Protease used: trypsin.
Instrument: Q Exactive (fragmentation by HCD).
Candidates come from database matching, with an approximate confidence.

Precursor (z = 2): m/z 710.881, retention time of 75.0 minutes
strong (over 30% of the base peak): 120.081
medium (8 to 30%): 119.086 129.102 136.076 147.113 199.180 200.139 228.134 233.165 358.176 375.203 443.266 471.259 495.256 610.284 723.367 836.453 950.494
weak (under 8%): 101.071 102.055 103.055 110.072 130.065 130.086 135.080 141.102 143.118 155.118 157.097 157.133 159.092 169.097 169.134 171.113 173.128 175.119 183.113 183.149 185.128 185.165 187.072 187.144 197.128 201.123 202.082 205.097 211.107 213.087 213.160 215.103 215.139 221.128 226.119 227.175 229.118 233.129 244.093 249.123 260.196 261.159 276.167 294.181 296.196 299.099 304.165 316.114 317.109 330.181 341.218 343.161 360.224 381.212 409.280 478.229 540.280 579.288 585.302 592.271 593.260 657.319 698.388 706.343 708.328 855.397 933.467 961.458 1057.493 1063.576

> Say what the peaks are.
101.071 → imm(Q)
120.081 → imm(F)
129.102 → y1-H2O
130.086 → y1-NH3
147.113 → y1
183.113 → a2
199.180 → internal II-CO
200.139 → internal IN-CO
201.123 → internal ID-CO
202.082 → internal NS
211.107 → b2
227.175 → internal II
228.134 → internal IN
229.118 → internal ID
233.165 → internal FI-CO
261.159 → internal FI
294.181 → y2
299.099 → internal DNS-H2O
317.109 → internal DNS
330.181 → a3
341.218 → internal INI
343.161 → internal IDN
358.176 → b3
375.203 → internal FIN
381.212 → y3
443.266 → a4
471.259 → b4
478.229 → y4-NH3
495.256 → y4
585.302 → b5
592.271 → y5-H2O
593.260 → y5-NH3
610.284 → y5
698.388 → b6
706.343 → y6-NH3
723.367 → y6
836.453 → y7
933.467 → y8-NH3
950.494 → y8
1063.576 → y9

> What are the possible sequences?
[Gln->pyro-Glu]-QVFINIIDNSFK
Match probability: 99%

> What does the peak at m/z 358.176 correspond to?
The signal at m/z 358.176 is annotated b3: the first 3 residues (QVF), charge 1+.

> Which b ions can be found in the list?
b2, b3, b4, b5 and b6.

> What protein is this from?
histidine kinase (Cthe_1915, A3DGQ5, Acetivibrio thermocellus), residues 364 to 375.

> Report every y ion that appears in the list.
y1, y2, y3, y4, y5, y6, y7, y8 and y9.